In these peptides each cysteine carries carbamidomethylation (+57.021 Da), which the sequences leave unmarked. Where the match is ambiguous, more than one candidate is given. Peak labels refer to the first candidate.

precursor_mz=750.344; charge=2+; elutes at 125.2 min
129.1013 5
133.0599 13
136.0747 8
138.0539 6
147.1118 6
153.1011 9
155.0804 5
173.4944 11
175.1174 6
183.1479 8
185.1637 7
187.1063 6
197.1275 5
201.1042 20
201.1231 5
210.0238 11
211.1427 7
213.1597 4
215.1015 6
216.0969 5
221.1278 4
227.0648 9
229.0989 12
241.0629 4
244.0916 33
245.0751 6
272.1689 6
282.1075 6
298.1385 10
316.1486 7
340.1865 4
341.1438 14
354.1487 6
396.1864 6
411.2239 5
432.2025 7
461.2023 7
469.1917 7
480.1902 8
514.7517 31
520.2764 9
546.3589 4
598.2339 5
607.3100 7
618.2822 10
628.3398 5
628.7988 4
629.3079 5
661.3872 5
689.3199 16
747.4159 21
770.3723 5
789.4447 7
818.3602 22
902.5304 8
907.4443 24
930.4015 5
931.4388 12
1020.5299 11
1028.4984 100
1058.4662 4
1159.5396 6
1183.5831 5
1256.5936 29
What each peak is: 1028.50 (y8), 244.09 (b2), 514.75 (y8^2), 1256.59 (y10), 818.36 (y6), 201.10 (int. PM-CO), 689.32 (y5), 341.14 (b3), 931.44 (y7), 229.10 (int. PM), 618.28 (y4), 227.06 (b2-NH3), 183.15 (int. PL-CO), 211.14 (int. PL), 432.20 (y3), 175.12 (y1), 1159.54 (y9), 272.17 (y2), 411.22 (int. PLEA), 216.10 (a2), 340.19 (int. PLE), 628.80 (y10^2)
Proposed peptide: DQPMPLEAWCPR
Certainty: high, 99%
Other contenders: -
Formula: C65H98N18O19S2; Calculated mass: 1498.6697 Da; Matched intensity: 54%; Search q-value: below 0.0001; Source protein: E3 ubiquitin-protein ligase CBL-B (Cblb, Q3TTA7); Observed mass: 1498.673 Da

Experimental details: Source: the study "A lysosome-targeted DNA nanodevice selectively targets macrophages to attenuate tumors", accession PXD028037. organism=Mus musculus. The digesting enzyme was trypsin. Note that the data were acquired on Orbitrap Fusion Lumos with HCD fragmentation.